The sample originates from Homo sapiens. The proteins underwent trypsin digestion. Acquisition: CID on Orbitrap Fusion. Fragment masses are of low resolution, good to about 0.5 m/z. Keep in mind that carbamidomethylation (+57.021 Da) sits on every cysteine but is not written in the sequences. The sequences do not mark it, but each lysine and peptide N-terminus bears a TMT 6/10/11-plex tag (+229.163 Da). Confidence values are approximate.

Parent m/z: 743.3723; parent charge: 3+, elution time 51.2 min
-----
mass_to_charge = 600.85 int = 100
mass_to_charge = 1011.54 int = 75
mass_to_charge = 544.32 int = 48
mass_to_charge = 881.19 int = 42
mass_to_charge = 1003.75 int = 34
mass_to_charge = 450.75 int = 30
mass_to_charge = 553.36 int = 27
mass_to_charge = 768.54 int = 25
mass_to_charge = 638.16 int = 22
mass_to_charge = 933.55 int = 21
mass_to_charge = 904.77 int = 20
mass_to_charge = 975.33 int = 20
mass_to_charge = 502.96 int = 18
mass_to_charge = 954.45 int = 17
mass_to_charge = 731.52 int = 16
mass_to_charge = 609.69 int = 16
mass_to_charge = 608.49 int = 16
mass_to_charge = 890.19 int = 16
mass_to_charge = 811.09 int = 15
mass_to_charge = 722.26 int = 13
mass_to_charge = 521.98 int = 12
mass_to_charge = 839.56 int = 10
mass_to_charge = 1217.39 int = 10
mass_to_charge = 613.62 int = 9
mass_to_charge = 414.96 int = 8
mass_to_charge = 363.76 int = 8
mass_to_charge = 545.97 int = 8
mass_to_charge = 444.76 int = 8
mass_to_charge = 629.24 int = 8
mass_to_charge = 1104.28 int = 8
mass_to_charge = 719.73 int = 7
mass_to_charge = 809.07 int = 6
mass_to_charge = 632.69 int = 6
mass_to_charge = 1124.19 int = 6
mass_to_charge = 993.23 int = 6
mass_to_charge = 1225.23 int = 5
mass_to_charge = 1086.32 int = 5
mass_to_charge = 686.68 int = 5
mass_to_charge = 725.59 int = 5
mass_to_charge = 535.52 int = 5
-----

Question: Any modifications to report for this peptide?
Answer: No, none.

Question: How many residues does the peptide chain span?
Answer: Its length is 20 residues.

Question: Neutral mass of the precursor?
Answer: 2227.095 Da, i.e. (m/z − 1.00728) × 3.

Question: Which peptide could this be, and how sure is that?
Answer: TLTSSGQVTLGDACSASTSR
ID confidence: 99%
Alternatives: none found

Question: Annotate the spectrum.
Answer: 608.49 -> y6; 609.69 -> b10^2; 613.62 -> y12^2; 629.24 -> b11-H2O^2; 632.69 -> b4; 638.16 -> b11^2; 686.68 -> b12-H2O^2; 719.73 -> b5; 722.26 -> b13-H2O^2; 768.54 -> y7; 811.09 -> b14^2; 839.56 -> y8; 881.19 -> b16-H2O^2; 890.19 -> b16^2; 904.77 -> b7; 933.55 -> b17^2; 954.45 -> y9; 975.33 -> b18-H2O^2; 1003.75 -> b8; 1011.54 -> y10

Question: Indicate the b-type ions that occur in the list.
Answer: b4, b5, b7, b8, b10, b11, b14, b16 and b17.

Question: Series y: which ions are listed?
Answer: y6, y7, y8, y9, y10 and y12.